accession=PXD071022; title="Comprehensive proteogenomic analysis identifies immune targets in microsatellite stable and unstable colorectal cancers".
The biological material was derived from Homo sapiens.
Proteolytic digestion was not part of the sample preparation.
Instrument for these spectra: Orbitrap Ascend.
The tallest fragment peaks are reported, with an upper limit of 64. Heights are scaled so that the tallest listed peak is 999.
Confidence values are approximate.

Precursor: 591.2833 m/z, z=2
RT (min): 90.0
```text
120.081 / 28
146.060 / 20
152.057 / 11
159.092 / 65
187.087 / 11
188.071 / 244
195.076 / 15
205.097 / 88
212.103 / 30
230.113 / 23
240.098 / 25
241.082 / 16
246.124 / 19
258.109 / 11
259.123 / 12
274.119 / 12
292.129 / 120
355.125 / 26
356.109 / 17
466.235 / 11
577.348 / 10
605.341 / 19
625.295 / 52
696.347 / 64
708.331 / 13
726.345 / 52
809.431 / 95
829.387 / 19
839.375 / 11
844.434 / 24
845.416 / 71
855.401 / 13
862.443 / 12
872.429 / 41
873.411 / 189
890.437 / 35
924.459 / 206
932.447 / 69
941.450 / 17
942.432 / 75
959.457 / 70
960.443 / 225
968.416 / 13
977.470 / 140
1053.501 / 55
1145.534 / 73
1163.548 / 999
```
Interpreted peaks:
205.097: y(1)+ +W
292.129: y(2)+ +S
696.347: y(5)+ +RTF
809.431: y(6)+ +L
924.459: y(7)+ +D
1053.501: y(8)+ +E
258.109: b(2)+ +QE
890.437: b(7)+
977.470: b(8)+ +S
187.087: y(1)-H2O+
274.119: y(2)-H2O+
240.098: b(2)-H2O+
241.082: b(2)-NH3+
355.125: b(3)-H2O+
356.109: b(3)-NH3+
625.295: b(5)-NH3+
726.345: b(6)-NH3+
872.429: b(7)-H2O+
873.411: b(7)-NH3+
959.457: b(8)-H2O+
960.443: b(8)-NH3+
230.113: a(2)+
862.443: a(7)+
120.081: imm(F)
159.092: imm(W)
Leading candidate: QEDLRTFSW
Conf.: 99%
Mods: none; Precursor error: +0.6 ppm; Cleavages seen: 6 of 8; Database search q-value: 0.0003; Observed mass: 1180.552 Da; Residues whose order the peaks leave open: R5-F7